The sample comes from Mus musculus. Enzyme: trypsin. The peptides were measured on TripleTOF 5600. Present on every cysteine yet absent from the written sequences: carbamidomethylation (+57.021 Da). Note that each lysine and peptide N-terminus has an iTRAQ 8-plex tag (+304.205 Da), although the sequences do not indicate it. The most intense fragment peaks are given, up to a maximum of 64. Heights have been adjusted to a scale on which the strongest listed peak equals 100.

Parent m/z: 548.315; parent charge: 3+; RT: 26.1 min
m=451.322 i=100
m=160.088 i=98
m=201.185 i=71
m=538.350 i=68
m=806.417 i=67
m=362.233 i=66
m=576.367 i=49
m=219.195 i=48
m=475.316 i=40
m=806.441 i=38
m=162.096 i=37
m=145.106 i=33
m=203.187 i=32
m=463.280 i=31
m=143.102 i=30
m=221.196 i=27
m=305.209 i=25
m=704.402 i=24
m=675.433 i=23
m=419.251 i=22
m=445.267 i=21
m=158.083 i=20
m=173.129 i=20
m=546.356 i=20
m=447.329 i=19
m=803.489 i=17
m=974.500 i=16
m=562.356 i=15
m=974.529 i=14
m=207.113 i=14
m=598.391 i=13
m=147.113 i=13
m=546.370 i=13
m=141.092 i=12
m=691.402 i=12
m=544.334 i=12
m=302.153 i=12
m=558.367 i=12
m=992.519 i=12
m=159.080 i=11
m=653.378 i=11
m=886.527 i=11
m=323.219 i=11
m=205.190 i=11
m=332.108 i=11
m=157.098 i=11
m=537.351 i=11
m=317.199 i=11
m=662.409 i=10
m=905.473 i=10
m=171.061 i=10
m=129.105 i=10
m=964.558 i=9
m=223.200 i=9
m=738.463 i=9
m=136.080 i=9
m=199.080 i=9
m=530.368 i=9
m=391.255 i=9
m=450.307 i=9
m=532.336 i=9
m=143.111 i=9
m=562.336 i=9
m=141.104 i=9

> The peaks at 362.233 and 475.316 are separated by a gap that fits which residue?
Observed difference: 113.083. Matching residue: leucine or isoleucine (L/I). Residue mass: 113.084.

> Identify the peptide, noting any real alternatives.
GLSEDVSISK (firm)

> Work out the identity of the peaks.
451.322  y1
538.350  y2
806.417  b5
362.233  b1
475.316  b2
305.209  whole tag
974.500  b7-18
544.334  b3-18
992.519  b7
332.108  int(SED)
738.463  y4

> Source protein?
116 kDa U5 small nuclear ribonucleoprotein component (Eftud2, O08810), residues 941 to 950.